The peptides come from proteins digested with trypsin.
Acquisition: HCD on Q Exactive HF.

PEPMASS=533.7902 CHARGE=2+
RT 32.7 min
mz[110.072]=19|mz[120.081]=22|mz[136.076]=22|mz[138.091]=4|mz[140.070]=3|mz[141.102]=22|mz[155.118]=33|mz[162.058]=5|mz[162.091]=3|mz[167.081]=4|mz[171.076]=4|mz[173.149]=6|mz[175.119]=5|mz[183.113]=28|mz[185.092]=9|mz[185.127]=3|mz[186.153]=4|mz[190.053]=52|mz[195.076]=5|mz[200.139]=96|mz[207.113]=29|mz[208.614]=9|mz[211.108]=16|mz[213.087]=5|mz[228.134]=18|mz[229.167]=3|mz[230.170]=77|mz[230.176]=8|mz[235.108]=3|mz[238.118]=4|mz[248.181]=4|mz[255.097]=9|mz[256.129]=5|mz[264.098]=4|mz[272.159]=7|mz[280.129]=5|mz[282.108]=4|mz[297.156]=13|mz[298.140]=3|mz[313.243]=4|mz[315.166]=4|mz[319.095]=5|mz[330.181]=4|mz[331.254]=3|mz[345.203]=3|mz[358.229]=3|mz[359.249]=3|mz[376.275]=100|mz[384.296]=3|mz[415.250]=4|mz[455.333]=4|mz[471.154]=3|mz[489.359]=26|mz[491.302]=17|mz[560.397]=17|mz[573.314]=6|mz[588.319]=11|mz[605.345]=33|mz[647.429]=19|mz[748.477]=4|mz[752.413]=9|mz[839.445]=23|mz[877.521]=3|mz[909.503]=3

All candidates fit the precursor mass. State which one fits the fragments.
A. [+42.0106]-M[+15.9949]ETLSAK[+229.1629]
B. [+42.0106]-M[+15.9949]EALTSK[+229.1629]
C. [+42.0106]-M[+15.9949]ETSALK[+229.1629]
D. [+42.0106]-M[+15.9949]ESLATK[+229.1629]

C.

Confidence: 0.90
Fragment assignments:
162.058: a1
190.053: b1
230.170: tag ion
255.097: b2-CH4SO
272.159: int. SAL
319.095: b2
359.249: y1-NH3
376.275: y1
489.359: y2
560.397: y3
647.429: y4
748.477: y5
877.521: y6